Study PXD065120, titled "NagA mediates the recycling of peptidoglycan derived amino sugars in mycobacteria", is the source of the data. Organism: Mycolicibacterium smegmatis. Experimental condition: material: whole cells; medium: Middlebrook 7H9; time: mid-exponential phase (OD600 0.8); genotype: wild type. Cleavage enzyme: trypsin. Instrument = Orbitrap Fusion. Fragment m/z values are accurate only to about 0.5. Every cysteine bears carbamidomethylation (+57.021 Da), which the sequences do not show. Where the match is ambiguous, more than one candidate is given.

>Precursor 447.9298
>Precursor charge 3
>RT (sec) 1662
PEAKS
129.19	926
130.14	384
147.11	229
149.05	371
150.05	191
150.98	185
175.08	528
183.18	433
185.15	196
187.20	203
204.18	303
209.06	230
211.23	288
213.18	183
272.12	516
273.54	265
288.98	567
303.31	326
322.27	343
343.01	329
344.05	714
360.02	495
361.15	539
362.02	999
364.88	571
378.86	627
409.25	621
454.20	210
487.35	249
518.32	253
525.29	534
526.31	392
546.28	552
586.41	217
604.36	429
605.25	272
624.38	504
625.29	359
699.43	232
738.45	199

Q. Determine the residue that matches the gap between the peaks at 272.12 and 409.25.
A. The gap amounts to 137.13; the matching residue is histidine (H) at residue mass 137.06.

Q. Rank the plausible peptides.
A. RDHHPLVIGLGK - firm

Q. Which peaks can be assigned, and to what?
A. 147.11 -> y(1), 204.18 -> y(2), 487.35 -> y(5), 586.41 -> y(6), 699.43 -> y(7), 272.12 -> b(2), 409.25 -> b(3), 546.28 -> b(4), 273.54 -> b(4)^2, 322.27 -> b(5)^2, 378.86 -> b(6)^2, 187.20 -> y(2)-17, 738.45 -> b(6)-18, 518.32 -> a(4), 129.19 -> a(1) or y(1)-18